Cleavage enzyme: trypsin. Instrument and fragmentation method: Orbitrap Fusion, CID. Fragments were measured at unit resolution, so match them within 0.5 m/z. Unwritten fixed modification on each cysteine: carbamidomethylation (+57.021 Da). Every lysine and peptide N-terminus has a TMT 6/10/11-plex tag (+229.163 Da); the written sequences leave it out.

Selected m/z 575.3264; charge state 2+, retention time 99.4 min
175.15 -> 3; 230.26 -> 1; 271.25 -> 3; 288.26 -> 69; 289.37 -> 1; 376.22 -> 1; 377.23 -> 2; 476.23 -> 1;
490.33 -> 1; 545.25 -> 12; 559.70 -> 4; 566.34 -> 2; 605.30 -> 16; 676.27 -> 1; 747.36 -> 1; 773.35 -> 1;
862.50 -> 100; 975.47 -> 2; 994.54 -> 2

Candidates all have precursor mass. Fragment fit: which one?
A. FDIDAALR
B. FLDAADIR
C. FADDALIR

Option: B; peptide: FLDAADIR. In terms of matched b and y ions, the counts are 8 for A, 11 for B and 6 for C.

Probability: 0.99
Interpreted peaks:
y1 175.15
y2-NH3 271.25
y2 288.26
b1 377.23
y5 545.25
prec-H2O++ 566.34
b3 605.30
b5 747.36
b6 862.50
b7 975.47